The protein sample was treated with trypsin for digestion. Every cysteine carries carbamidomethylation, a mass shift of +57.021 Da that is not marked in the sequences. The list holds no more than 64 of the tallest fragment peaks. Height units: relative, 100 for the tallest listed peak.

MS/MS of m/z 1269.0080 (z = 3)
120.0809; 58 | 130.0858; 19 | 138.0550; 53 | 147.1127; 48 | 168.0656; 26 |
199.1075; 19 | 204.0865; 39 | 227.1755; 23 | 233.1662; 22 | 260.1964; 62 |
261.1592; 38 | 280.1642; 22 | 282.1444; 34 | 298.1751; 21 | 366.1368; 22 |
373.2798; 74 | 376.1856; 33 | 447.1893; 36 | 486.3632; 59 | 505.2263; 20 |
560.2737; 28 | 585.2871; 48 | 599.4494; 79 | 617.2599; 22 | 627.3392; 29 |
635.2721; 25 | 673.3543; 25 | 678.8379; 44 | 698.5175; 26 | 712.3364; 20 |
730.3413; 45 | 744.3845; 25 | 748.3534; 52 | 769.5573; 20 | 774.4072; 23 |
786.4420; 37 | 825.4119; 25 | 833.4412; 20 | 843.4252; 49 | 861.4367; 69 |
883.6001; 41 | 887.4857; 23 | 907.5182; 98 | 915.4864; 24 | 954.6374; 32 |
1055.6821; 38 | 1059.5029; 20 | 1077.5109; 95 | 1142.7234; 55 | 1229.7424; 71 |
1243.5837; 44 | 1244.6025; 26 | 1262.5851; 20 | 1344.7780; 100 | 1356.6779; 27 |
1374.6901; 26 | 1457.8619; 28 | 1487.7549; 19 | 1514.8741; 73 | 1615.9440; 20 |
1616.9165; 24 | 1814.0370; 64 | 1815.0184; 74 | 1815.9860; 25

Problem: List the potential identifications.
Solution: TSIGM[+15.9949]ELITDPSILFLDEPTTGLDSSTANAVLLLLK, probability 0.99

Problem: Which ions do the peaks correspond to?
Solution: y13 at 1344.7780; y18++ at 907.5182; b10 at 1077.5109; y5 at 599.4494; y3 at 373.2798; y15 at 1514.8741; y12 at 1229.7424; b8 at 861.4367; y18 at 1814.0370; y2 at 260.1964; y4 at 486.3632; Imm-F at 120.0809; y11 at 1142.7234; b7 at 748.3534; b8-H2O at 843.4252; y1 at 147.1127; internal-PTTGLD at 585.2871; b7-H2O at 730.3413; b12-H2O at 1243.5837; y8 at 883.6001; internal-LF at 261.1592; y10 at 1055.6821; internal-IGM[+15.9949]E at 447.1893; internal-FLD at 376.1856; y9 at 954.6374; y14 at 1457.8619; b13-H2O at 1356.6779; b13 at 1374.6901; y6 at 698.5175; b6 at 635.2721; internal-LI at 227.1755; internal-LF-CO at 233.1662; internal-PSI-H2O at 280.1642; b6-H2O at 617.2599; internal-PSI at 298.1751; internal-FLDE at 505.2263; y16 at 1615.9440; b10-H2O at 1059.5029; y7 at 769.5573; a8 at 833.4412; b14 at 1487.7549; y1-NH3 at 130.0858; internal-PT at 199.1075

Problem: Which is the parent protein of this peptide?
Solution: Broad substrate specificity ATP-binding cassette transporter ABCG2 (Abcg2, Q7TMS5), residues 193 to 228.